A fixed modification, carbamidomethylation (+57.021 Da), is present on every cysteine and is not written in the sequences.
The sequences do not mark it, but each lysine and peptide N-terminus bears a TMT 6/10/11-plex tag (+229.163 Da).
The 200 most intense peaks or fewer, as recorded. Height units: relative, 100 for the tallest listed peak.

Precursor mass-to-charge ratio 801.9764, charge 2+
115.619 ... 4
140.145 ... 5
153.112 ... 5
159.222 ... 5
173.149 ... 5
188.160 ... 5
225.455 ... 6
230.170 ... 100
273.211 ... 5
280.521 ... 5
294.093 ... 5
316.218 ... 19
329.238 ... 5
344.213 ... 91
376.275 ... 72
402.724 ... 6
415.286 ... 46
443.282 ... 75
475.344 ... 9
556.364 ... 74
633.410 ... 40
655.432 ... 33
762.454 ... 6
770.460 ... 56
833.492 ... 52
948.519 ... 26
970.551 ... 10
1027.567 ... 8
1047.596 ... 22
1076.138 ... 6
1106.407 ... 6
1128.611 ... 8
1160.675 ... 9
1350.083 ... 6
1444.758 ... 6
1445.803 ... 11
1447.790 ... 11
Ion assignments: 376.275 is y1 +K, 475.344 is y2 +V, 633.410 is y4 +GT, 762.454 is y5 +E, 833.492 is y6 +A, 948.519 is y7 +D, 1047.596 is y8 +V, 1160.675 is y9 +L, 344.213 is b1 +N, 443.282 is b2 +V, 556.364 is b3 +L, 655.432 is b4 +V, 770.460 is b5 +D, 1027.567 is b8 +AEG, 1128.611 is b9 +T, 316.218 is a1, 415.286 is a2, 230.170 is intact tag
What it could be:
* NVLVDAEGTVK - 99%
Modified residues: only the fixed ones
Elemental formula: C65[13C]8H125N15[15N]2O22
Matched intensity: 87%
Bond coverage: 10 of 10
Protein match: eIF-2-alpha kinase GCN2 (EIF2AK4, Q9P2K8)
Protein's organism: Homo sapiens
Precursor neutral mass: 1601.938 Da
Residues the ladder does not order: none

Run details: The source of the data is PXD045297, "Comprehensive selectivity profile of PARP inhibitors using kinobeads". Organism: Homo sapiens. The protease used was trypsin.